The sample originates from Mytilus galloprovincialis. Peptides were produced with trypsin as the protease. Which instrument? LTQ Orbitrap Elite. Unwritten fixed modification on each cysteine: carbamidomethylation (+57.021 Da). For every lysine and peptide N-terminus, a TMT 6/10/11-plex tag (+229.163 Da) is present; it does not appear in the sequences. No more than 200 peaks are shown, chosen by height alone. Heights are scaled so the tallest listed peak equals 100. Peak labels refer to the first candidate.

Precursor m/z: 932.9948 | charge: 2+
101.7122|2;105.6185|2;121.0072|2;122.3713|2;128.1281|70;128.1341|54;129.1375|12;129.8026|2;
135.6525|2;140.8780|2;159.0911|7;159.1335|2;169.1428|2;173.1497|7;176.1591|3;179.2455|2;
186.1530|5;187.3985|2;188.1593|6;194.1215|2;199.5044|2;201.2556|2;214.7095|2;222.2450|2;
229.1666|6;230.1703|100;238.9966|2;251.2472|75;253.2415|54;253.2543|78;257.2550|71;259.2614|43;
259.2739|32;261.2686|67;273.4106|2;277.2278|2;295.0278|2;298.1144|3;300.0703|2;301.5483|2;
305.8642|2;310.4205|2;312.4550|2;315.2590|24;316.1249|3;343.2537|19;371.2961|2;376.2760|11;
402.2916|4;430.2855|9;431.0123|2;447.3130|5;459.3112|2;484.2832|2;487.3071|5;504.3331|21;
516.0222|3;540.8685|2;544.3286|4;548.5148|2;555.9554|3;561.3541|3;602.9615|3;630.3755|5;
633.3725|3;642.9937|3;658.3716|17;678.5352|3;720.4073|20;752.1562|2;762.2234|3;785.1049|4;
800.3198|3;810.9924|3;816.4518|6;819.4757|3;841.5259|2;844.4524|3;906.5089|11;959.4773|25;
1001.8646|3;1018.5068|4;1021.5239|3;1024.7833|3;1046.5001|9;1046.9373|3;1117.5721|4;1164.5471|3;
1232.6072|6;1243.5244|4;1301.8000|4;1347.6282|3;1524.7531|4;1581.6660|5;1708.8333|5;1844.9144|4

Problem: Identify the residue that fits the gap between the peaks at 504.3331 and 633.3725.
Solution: The match is glutamate (E): gap 129.0394, residue mass 129.0426.

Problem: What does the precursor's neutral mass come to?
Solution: Multiplying (m/z − 1.00728) by 2 gives a neutral mass of 1863.975 Da.

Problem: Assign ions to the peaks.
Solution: 376.2760 y_1+, 447.3130 y_2+, 504.3331 y_3+, 633.3725 y_4+, 720.4073 y_5+, 819.4757 y_6+, 906.5089 y_7+, 343.2537 b_1+, 430.2855 b_2+, 487.3071 b_3+, 544.3286 b_4+, 658.3716 b_5+, 844.4524 b_6+, 959.4773 b_7+, 1046.5001 b_8+, 1232.6072 b_10+, 315.2590 a_1+, 402.2916 a_2+, 459.3112 a_3+, 630.3755 a_5+, 816.4518 a_6+, 1018.5068 a_8+, 316.1249 internal SGGN, 159.0911 W immonium, 230.1703 intact tag, 128.1281 reporter, 128.1341 reporter, 129.1375 reporter

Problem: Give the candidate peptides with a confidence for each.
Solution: ISGGNWDSVSEGAK, 99%

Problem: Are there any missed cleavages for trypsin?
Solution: The peptide contains none.